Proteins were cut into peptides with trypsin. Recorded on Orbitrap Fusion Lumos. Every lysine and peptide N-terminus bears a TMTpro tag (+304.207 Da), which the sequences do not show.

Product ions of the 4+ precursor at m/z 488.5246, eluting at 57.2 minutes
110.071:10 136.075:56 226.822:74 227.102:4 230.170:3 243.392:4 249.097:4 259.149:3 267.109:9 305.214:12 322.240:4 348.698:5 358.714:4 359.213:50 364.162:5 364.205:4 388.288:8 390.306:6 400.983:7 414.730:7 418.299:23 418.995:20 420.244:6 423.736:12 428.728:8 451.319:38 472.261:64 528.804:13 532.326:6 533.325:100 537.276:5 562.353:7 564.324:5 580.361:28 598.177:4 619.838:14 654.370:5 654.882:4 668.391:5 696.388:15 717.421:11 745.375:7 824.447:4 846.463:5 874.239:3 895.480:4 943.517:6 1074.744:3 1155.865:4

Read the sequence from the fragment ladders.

The precursor has m/z 488.5246 and charge 4+, which gives a neutral mass of 1950.069 Da.

y ions: C-terminus first, starting mass water plus a proton (19.018):
y1 451.319: +432.301 = K(+304.21)
y2 580.361: +129.042 = E
y3 717.421: +137.060 = H
y4 846.463: +129.042 = E
y5 943.517: +97.054 = P
Delta (MH+ - last y): 1007.56 = a gap (residues unknown)

b ladder, starting at 1.007 for a proton, read from the N-terminus:
b1 418.299: +417.292 = L/I with the terminal +304.21
b2 533.325: +115.026 = D
b3 696.388: +163.063 = Y
b4 824.447: +128.059 = Q
b5 895.480: +71.033 = A

The complement of y 943.517 lies 113.09 from b 895.480: L/I

The peptide IDYQALPEHEK is the match, with a theoretical mass of 1950.071 Da. The masses do not tell L from I, so that choice is not read from the ladders.

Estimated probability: 99%
Fragment assignments:
  451.319 y1
  580.361 y2
  717.421 y3
  359.213 y3^2+
  846.463 y4
  423.736 y4^2+
  943.517 y5
  472.261 y5^2+
  528.804 y6^2+
  564.324 y7^2+
  418.299 b1
  533.325 b2
  696.388 b3
  824.447 b4
  895.480 b5
  562.353 y2-H2O
  414.730 y4-H2O^2+
  619.838 y8-NH3^2+
  390.306 a1
  668.391 a3
  227.102 internal PE
  249.097 internal EH-H2O
  267.109 internal EH
  364.162 internal PEH
  110.071 imm(H)
  136.075 imm(Y)
  305.214 whole tag